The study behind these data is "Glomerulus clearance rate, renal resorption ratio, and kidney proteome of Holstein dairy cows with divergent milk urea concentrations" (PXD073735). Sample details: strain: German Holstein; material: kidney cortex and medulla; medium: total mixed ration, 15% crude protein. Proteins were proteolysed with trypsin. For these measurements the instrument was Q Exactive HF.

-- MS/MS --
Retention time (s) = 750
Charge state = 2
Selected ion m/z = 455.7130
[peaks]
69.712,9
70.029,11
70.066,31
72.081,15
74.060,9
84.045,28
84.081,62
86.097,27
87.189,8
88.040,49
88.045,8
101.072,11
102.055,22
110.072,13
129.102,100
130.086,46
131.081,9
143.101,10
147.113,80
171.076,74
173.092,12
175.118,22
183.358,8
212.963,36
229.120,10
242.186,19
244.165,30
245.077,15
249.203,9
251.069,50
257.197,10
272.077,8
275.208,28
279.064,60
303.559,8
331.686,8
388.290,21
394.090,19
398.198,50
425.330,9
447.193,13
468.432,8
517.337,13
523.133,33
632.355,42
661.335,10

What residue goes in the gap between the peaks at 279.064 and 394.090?
The residue mass of aspartate (D) is 115.027, which matches the gap of 115.026.

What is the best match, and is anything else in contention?
DM(+31.99)DELKK
Probability: 90%
Other candidates: n/a

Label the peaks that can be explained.
129.102: y1-H2O
147.113: y1
84.081: imm K-NH3
279.064: b2
251.069: a2
398.198: y6++
88.040: a1
130.086: y1-NH3
632.355: y5
523.133: b4
84.045: imm E-H2O
275.208: y2
86.097: imm L/I
102.055: imm E
388.290: y3
242.186: internal-LK
394.090: b3
245.077: internal-DE
517.337: y4
257.197: y2-H2O